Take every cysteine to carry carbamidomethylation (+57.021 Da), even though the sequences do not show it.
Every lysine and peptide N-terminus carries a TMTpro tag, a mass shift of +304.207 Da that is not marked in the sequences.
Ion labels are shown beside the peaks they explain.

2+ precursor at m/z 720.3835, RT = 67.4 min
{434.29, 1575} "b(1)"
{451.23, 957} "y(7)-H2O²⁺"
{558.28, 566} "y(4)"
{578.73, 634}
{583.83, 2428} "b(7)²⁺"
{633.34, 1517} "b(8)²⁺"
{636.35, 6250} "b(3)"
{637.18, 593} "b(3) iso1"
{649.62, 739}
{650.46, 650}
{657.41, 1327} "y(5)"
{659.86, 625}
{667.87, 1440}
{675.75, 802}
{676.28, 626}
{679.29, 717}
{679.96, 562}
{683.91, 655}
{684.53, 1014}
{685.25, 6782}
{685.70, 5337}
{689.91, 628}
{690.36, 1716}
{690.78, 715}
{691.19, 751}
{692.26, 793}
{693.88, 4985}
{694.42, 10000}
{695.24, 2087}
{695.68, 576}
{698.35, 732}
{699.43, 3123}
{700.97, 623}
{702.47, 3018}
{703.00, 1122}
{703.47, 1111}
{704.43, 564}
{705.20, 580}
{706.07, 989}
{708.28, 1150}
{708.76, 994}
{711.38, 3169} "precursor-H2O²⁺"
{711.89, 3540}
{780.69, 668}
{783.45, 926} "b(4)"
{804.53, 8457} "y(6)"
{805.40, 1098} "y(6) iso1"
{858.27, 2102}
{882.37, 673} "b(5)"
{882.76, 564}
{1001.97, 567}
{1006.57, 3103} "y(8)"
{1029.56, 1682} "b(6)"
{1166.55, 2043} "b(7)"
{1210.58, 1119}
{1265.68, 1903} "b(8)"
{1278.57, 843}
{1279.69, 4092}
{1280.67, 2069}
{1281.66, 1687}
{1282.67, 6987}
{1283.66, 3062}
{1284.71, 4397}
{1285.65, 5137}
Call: ESDFVFHVR
Match confidence: 99%
Formula: C60[13C]7H99N15[15N]2O18; Cleavages seen: 7 of 8; Species: Streptomyces formicae; Measured neutral mass: 1438.752 Da; Order not fixed by the main ion series: S2-D3

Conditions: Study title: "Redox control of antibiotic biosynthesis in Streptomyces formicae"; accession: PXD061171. Sample source (organism): Streptomyces formicae. Sample conditions: material: whole-cell biomass; medium: SFM agar; time: 5 days growth. The digesting enzyme was trypsin. Instrument = Orbitrap Eclipse; fragmentation = CID. Low-resolution MS/MS; allow 0.5 m/z on fragment masses.